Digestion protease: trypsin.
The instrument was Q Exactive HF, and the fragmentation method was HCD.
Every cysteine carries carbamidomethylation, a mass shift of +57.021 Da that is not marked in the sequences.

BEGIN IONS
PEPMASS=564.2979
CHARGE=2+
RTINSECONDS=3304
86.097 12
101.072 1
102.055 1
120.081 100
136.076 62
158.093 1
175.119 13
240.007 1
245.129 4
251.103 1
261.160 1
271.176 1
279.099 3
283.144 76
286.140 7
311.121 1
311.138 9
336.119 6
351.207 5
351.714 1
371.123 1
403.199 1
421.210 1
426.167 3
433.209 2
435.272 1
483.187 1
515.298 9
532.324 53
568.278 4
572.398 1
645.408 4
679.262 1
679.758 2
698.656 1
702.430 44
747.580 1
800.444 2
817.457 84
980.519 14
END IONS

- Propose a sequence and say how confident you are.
  FYDGLPFIR
Est. probability: 0.99
Lower-ranked matches: none in contention

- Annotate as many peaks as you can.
  - 120.081: imm. F
- 817.457: y7
- 283.144: a2
- 136.076: imm. Y
- 532.324: y4
- 702.430: y6
- 980.519: y8
- 175.119: y1
- 86.097: imm. L/I
- 311.138: b2
- 515.298: y4-NH3
- 286.140: internal-DGL
- 336.119: internal-YDG
- 645.408: y5
- 245.129: internal-PF
- 426.167: b3
- 279.099: internal-YD
- 271.176: y2-NH3
- 158.093: y1-NH3
- 435.272: y3
- 251.103: internal-YD-CO
- 483.187: b4
- 261.160: internal-FI
- 351.714: y6++

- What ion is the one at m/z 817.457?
  The signal at m/z 817.457 corresponds to y7, namely the last 7 residues (DGLPFIR), charge 1+.